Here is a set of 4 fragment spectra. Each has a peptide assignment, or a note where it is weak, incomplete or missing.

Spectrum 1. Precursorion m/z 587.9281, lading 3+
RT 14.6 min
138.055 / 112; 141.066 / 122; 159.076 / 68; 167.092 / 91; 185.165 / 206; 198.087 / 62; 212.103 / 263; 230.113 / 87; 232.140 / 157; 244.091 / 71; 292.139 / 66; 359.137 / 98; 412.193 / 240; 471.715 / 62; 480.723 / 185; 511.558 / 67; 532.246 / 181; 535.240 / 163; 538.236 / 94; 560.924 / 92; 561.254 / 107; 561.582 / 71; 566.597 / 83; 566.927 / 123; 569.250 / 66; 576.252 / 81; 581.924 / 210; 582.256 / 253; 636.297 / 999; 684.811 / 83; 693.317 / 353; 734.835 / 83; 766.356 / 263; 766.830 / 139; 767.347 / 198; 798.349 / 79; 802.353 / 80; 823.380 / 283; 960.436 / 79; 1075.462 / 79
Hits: {"GTAM[Oxidation]NPVDHPH[Carbamidomethyl]GGGEGR": 0.60, "GTAM[Oxidation]NPVDHPHGGGE[Carbamidomethyl]GR": 0.05}
These differ only in where the modification sits.
Fragment annotation for the leading candidate: 141.066 b2-H2O, 159.076 b2, 212.103 b3-H2O, 230.113 b3, 232.140 y2, 244.091 GGE internal, 292.139 PH[Carbamidomethyl] internal, 359.137 b4-H2O, 412.193 y8++, 471.715 y9-H2O++, 480.723 y9++, 511.558 y14+++, 532.246 y6, 535.240 y15+++, 538.236 y10++, 566.597 p-CH4SO+++, 566.927 p-CH4SO+++ 13C, 581.924 p-H2O+++, 582.256 p-NH3+++, 636.297 y12++, 684.811 y13-NH3++, 693.317 y13++, 734.835 y14-CH4SO++, 766.830 y14++, 823.380 y8, 960.436 y9, 1075.462 y10

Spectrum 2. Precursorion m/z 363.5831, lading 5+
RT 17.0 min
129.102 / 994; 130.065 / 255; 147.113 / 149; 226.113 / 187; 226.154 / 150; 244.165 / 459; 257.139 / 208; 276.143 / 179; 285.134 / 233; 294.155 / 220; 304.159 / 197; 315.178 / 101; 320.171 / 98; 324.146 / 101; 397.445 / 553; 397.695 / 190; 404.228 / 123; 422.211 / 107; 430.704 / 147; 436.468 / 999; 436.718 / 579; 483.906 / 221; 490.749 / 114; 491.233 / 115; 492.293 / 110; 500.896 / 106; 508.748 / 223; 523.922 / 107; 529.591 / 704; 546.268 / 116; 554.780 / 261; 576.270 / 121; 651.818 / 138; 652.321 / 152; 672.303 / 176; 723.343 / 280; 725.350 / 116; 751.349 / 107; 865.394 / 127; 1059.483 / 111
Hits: {"AGVHFGHQTRYW[Oxidation]NPK": 0.70}
Fragment annotation: 129.102 y1-H2O, 147.113 y1, 226.154 y2-H2O, 244.165 y2, 276.143 b6-H2O++, 294.155 GVH internal, 483.906 y11+++, 490.749 y7++, 529.591 y12+++, 554.780 y8++, 651.818 y10++, 652.321 y10++ 13C, 723.343 y5, 725.350 y11++

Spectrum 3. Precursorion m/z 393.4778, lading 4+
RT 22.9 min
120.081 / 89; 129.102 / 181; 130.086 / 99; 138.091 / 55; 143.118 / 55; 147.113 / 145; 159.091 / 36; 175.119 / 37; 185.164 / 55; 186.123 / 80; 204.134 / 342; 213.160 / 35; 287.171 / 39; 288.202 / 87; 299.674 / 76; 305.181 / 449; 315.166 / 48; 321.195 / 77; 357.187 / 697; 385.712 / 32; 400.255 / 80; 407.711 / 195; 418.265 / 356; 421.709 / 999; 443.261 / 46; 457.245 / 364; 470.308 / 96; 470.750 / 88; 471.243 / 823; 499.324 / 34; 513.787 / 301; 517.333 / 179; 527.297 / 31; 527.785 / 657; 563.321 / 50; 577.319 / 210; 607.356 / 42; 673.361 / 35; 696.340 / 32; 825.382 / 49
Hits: {"IRRD[Carbamidomethyl]DEVIVLTGK": 0.30, "[Carbamidomethyl]-IRRDDEVIVLTGK": 0.30}
These differ only in where the modification sits.
Fragment annotation for the leading candidate: 129.102 y1-H2O, 130.086 y1-NH3, 147.113 y1, 185.164 VI-CO internal, 186.123 y2-H2O, 204.134 y2, 213.160 VI internal, 287.171 y3-H2O, 299.674 b4++, 305.181 y3, 357.187 b5++, 400.255 y4-H2O, 418.265 y4, 421.709 b6++, 471.243 b7++, 499.324 y5-H2O, 517.333 y5, 527.785 b8++, 577.319 b9++, 696.340 b5-NH3, 825.382 b6-NH3

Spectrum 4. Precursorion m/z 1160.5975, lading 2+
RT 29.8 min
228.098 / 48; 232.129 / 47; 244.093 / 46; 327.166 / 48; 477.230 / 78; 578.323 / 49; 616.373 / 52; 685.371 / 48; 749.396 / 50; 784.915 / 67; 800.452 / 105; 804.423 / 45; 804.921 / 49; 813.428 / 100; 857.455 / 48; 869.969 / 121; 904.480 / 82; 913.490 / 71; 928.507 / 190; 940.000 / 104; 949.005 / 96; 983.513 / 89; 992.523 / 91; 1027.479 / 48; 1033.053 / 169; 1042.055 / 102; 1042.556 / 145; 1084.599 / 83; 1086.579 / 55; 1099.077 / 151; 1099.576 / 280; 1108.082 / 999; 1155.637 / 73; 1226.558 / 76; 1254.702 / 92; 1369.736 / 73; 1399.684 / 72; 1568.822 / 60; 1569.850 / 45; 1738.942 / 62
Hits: {"[Carbamidomethyl]-KVSISTTMGAGVAVDQAGLSASVN": 0.25, "KVSISTTM[Carbamidomethyl]GAGVAVDQAGLSASVN": 0.05}
These differ only in where the modification sits.
Fragment annotation for the leading candidate: 232.129 y2, 477.230 y5, 913.490 b19-H2O++, 992.523 b21-H2O++

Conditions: Cleaved with trypsin. Dissociation method: HCD.